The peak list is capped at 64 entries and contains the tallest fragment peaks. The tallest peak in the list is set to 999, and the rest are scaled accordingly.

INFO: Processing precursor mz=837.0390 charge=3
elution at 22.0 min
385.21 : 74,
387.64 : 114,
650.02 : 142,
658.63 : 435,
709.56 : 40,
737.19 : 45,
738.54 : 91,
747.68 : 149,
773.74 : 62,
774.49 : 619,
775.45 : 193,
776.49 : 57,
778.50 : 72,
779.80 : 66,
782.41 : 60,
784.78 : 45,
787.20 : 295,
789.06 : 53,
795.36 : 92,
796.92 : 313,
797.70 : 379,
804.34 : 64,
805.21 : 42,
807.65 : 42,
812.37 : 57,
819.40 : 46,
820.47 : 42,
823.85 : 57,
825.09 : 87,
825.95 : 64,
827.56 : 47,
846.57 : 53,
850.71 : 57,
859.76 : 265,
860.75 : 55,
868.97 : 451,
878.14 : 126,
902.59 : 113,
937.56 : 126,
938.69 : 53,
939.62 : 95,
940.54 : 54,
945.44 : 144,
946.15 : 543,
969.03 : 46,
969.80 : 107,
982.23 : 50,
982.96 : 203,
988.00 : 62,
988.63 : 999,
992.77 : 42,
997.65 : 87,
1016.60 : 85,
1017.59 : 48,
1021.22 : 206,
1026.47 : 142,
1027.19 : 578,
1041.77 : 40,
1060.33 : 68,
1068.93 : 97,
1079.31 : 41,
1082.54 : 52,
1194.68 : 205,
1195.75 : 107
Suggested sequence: GDAGPAGPKGEP(+15.99)GSP(+15.99)GENGAP(+15.99)GQM(+15.99)GPR (less likely); alternatively GDAGPAGPKGEP(+15.99)GSP(+15.99)GENGAP(+15.99)GQMGP(+15.99)R (less likely)
Measured neutral mass: 2508.095 Da
Fragment assignments, taking the likeliest candidate: 658.63 y13++, 738.54 b17-H2O++, 747.68 b17++, 774.49 y7+, 775.45 y7+ iso1, 787.20 y16++, 795.36 b18-H2O++, 827.56 y8-H2O+, 859.76 b20-H2O++, 902.59 y9+, 937.56 b11+, 938.69 b11+ iso1, 992.77 y20++, 1016.60 y10+, 1021.22 y21++, 1194.68 b14+, 1195.75 b14+ iso1

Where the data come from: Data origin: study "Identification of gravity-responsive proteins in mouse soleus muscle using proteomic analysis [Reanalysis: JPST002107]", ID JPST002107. Sample organism: Mus musculus. The peptides come from proteins digested with trypsin. MS/MS acquired on LTQ Orbitrap Elite. Fragment masses are of low resolution, good to about 0.5 m/z.